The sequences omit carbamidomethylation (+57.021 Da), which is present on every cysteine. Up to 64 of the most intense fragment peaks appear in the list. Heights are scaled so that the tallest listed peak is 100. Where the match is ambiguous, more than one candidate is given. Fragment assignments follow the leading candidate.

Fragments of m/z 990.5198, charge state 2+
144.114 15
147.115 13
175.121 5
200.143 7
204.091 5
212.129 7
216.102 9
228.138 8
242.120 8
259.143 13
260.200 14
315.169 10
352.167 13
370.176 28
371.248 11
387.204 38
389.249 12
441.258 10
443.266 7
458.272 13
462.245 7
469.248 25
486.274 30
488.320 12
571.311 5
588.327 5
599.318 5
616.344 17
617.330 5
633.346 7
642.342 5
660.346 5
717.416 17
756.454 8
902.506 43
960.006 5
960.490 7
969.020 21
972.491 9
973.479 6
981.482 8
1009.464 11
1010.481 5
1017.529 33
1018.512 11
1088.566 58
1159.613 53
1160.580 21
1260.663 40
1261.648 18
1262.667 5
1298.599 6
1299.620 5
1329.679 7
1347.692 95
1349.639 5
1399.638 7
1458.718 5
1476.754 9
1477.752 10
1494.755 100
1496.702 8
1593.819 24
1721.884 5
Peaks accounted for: 147.115 is y1 | 260.200 is y2 | 389.249 is y3 | 488.320 is y4 | 717.416 is y6 | 902.506 is y8 | 1017.529 is y9 | 1088.566 is y10 | 1159.613 is y11 | 1260.663 is y12 | 1347.692 is y13 | 1494.755 is y14 | 1593.819 is y15 | 1721.884 is y16 | 259.143 is b2 | 387.204 is b3 | 486.274 is b4 | 633.346 is b5 | 571.311 is y11-H2O²⁺ | 1329.679 is y13-H2O | 1476.754 is y14-H2O | 1477.752 is y14-NH3 | 242.120 is b2-NH3 | 370.176 is b3-NH3 | 469.248 is b4-NH3 | 144.114 is a1 | 200.143 is QV-CO internal | 216.102 is SQ internal | 228.138 is QV internal | 315.169 is SQV internal
Putative peptide: K[+43.0058]SQVFSTAADGQTQVEIK 90%
PTMs: carbamylation on K1; Theoretical neutral mass: 1978.9960 Da; Source protein: Stress-70 protein, mitochondrial (HSPA9, P38646)

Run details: organism=Homo sapiens. Sample details: strain: HK-2; material: cells. Enzymatic digestion was performed using trypsin. Spectra were recorded on Q Exactive using HCD fragmentation.